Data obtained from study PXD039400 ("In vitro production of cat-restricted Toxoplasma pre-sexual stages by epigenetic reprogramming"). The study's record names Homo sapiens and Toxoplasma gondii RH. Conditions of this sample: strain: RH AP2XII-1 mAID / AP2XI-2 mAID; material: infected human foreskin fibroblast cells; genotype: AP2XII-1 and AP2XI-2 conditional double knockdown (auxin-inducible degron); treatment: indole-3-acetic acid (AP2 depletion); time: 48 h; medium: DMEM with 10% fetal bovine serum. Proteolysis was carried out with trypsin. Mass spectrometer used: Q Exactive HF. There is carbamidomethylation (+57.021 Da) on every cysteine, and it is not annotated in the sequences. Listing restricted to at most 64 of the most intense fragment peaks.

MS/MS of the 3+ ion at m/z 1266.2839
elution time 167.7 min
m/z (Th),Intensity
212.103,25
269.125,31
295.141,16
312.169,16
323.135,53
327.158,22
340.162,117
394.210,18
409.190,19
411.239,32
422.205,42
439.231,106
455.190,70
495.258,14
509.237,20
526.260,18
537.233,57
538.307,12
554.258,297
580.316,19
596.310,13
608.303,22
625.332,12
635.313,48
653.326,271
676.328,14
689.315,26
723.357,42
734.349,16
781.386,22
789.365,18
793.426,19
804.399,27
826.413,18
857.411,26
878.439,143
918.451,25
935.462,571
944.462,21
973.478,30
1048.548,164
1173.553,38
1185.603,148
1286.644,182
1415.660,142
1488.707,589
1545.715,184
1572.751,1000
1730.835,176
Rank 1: VDPNGAVPAPGATTFTQAELENACVTHIGPGGSGNYVK
Confidence: fairly confident, 90%
Not ruled out: none
PTMs: only the fixed ones
Molecular formula: C164H254N46O56S
Theoretical neutral mass: 3795.8163 Da
Explained intensity: 81%
Protein: 6-phosphogluconate dehydrogenase, decarboxylating (BN1205_069740, B9Q3G7)
Residues: 165-202
Precursor neutral mass: 3795.830 Da
Order not fixed by the main ion series: V1-A6, P8-A9, P10-E21, N22-V25, G31-S33, G34-K38
Matched peaks:
212.103  internal PN
269.125  internal PNG
340.162  internal PNGA
394.210  internal PAPGA
439.231  internal PNGAV
495.258  internal PAPGAT
526.260  a6
537.233  b6-NH3
554.258  b6
580.316  y5
625.332  a7
635.313  b7-H2O
653.326  b7
781.386  y8
804.399  b9-NH3
857.411  y17-NH3++
878.439  y9
935.462  y10
1048.548  y11
1185.603  y12
1286.644  y13
1488.707  y29++
1572.751  y31++
1730.835  y17